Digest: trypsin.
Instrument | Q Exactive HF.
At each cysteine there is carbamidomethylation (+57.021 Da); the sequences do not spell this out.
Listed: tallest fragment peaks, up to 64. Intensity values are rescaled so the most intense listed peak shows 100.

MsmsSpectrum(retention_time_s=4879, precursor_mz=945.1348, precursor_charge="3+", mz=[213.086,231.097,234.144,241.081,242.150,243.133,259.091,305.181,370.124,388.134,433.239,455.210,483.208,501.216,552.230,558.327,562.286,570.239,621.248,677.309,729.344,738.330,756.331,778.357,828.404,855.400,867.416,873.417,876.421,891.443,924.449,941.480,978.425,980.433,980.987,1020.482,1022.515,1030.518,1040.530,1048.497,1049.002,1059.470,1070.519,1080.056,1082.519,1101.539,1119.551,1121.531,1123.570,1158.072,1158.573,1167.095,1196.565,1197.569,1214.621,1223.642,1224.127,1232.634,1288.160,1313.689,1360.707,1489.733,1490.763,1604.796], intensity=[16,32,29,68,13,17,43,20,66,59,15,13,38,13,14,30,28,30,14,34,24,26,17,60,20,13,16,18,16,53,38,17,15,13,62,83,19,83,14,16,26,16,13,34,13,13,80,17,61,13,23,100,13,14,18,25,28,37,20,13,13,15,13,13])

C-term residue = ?
K = lysine.

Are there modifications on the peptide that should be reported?
No, nothing to report.

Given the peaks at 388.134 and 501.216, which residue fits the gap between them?
The peaks are 113.082 apart, matching leucine or isoleucine (L/I) with residue mass 113.084.

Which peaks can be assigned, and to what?
234.144 y2 +SK; 305.181 y3 +A; 433.239 y4 +Q; 562.286 y5 +E; 677.309 y6 +D; 778.357 y7 +T; 891.443 y8 +L; 1020.482 y9 +E; 1119.551 y10 +V; 1232.634 y11 +I; 1604.796 y14 +DEK; 867.416 y15++ +E; 924.449 y16++ +N; 980.987 y17++ +L; 1030.518 y18++ +V; 1080.056 y19++ +V; 1123.570 y20++ +S; 1167.095 y21++ +S; 1288.160 y23++ +EL; 259.091 b2 +EE; 388.134 b3 +E; 501.216 b4 +L; 873.417 b8; 1101.539 y10-H2O; 1214.621 y11-H2O; 1158.072 y21-H2O++; 1158.573 y21-NH3++; 241.081 b2-H2O; 370.124 b3-H2O; 483.208 b4-H2O; 570.239 b5-H2O; 855.400 b8-H2O; 1070.519 b19-NH3++; 231.097 a2; 243.133 internal EL

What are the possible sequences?
EEELSSVVLNEDEKIVELTDEQASK, probability 0.99

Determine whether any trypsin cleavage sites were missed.
1 missed: after K14.

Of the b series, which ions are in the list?
b2, b3, b4 and b8.

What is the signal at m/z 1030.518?
The identity of the m/z 1030.518 peak is y18++: the last 18 residues (VLNEDEKIVELTDEQASK), charge 2+.

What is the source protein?
Nuclear migration protein nudC (100114153, A0A7M7IMM4), residues 92 to 116.